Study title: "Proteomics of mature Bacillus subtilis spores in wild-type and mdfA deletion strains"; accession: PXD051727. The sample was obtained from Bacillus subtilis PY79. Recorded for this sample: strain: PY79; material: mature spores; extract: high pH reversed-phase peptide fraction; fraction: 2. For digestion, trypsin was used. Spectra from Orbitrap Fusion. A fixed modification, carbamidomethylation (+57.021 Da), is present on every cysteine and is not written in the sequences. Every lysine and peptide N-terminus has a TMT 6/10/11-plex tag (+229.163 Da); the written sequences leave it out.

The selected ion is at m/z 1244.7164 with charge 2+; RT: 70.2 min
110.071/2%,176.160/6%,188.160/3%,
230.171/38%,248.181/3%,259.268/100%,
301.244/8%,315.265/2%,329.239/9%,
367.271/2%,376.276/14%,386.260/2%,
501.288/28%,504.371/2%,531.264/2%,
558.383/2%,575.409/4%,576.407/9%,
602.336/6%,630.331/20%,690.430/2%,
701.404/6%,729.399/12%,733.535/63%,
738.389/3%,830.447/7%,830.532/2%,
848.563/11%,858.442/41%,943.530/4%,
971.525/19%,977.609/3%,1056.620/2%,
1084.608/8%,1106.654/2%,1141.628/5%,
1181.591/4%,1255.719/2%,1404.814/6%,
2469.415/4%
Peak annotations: y(1) +K at 376.276; y(2) +K at 733.535; y(3) +N(deam) at 848.563; y(4) +E at 977.609; y(5) +E at 1106.654; y(8) +GLQ at 1404.814; b(1) +V at 329.239; b(2) +G at 386.260; b(3) +D at 501.288; b(4) +E at 630.331; b(5) +V at 729.399; b(6) +E at 858.442; b(7) +I at 971.525; b(8) +I at 1084.608; b(9) +G at 1141.628; a(1) at 301.244; a(4) at 602.336; a(5) at 701.404; a(6) at 830.447; a(7) at 943.530; a(8) at 1056.620; whole tag at 230.171
Rank 1: VGDEVEIIGLQEEN(deam)KK
Match probability: 99%
Competing matches: none found
Mods: deamidation on N14
Monoisotopic mass: 2487.4041 Da
Mass error: +5.7 ppm
Cleavages seen: 14 of 15
Protein's organism: Bacillus subtilis
Precursor neutral mass: 2487.418 Da